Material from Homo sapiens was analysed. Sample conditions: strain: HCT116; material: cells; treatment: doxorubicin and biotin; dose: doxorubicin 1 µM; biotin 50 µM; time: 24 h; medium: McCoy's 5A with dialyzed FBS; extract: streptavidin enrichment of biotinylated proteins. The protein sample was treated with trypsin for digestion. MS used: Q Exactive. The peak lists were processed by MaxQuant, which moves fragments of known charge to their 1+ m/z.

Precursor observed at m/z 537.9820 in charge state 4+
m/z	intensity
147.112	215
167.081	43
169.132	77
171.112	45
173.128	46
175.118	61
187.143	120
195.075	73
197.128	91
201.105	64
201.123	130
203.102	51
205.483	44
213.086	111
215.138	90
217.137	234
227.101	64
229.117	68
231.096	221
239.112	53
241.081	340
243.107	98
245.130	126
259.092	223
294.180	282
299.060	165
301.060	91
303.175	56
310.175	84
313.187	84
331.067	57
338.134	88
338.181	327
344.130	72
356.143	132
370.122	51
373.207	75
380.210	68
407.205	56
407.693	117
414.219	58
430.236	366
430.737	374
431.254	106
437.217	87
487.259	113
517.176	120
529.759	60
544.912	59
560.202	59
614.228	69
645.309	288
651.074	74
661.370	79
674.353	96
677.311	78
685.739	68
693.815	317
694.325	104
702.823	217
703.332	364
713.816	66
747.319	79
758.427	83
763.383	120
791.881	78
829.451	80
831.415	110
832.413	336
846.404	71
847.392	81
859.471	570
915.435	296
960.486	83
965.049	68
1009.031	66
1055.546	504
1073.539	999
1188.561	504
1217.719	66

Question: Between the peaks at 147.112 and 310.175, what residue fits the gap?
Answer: They sit 163.063 apart, and that matches tyrosine (Y) (residue mass 163.063).

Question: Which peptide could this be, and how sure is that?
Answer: EEEEPMDTSSVTHTEHYK
Estimated probability: 99%

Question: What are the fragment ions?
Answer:
ion	m/z
y(1)+	147.112
a(2)+	231.096
b(2)-H2O+	241.081
b(2)+	259.092
y(2)+	310.175
internal EEP-H2O	338.134
internal VTH	338.181
internal EEP	356.143
b(3)-H2O+	370.122
y(6)++	407.693
b(4)+	517.176
y(14)+++	544.912
b(5)+	614.228
y(11)++	645.309
y(12)-H2O++	693.815
y(12)++	702.823
y(7)+	915.435
y(10)+	1188.561

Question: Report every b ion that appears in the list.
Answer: b2, b4 and b5.

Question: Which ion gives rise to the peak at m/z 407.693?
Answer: For m/z 407.693, the assignment is y(6)++: the last 6 residues (HTEHYK), charge 2+.

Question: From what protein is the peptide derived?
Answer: Heterogeneous nuclear ribonucleoprotein R (HNRNPR, O43390), residues 14 to 31.